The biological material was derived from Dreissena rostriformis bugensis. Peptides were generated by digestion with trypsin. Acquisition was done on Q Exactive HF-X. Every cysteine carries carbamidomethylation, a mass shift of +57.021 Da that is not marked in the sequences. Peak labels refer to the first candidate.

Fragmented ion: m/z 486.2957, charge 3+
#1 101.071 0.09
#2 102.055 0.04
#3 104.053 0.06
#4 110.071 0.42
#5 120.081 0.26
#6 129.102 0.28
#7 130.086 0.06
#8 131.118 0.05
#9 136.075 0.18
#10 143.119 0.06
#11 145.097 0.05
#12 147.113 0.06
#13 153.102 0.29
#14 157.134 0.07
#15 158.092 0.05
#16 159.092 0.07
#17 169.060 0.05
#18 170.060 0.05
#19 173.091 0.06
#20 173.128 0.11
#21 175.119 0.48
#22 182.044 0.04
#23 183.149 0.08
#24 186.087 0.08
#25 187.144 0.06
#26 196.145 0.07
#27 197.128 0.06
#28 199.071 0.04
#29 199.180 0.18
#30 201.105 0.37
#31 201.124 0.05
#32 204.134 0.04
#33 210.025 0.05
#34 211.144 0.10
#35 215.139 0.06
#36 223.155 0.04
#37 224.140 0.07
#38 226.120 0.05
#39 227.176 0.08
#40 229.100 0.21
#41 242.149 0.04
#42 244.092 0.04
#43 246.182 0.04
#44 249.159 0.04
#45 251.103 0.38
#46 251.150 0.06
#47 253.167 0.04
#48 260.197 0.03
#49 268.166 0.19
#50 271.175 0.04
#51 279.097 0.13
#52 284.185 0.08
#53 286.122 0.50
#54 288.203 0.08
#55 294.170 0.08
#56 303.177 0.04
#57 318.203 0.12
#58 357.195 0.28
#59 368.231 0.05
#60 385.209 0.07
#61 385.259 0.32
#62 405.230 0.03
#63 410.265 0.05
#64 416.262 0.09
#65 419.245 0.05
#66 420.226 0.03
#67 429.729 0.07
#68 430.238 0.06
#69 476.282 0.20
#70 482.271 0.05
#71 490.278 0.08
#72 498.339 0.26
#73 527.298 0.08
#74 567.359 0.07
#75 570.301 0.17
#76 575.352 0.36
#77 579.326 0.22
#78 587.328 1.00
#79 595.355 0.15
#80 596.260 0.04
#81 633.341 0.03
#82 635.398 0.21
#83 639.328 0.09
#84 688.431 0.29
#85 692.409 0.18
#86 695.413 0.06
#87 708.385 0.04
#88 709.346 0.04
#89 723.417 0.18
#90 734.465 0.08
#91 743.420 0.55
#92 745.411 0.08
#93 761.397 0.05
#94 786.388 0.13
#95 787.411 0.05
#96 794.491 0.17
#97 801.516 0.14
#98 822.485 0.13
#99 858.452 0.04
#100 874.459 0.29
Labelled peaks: 175.119: y_1 +R, 288.203: y_2 +I, 385.259: y_3 +P, 498.339: y_4 +L, 635.398: y_5 +H, 318.203: y_5^2, 734.465: y_6 +V, 482.271: b_4, 595.355: b_5 +L, 723.417: b_6 +Q, 822.485: b_7 +V, 158.092: y_1-NH3, 271.175: y_2-NH3, 368.231: y_3-NH3, 253.167: b_2-NH3, 567.359: a_5, 794.491: a_7, 101.071: immonium Q, 110.071: immonium H
Leading candidate: LRDPLQVHLPIR
ID confidence: very strong, 99%
Also possible: none in contention
Modifications: none
Monoisotopic mass: 1455.8674 Da
Intensity explained: 23%
Bond coverage: 8 of 11
Observed mass: 1455.865 Da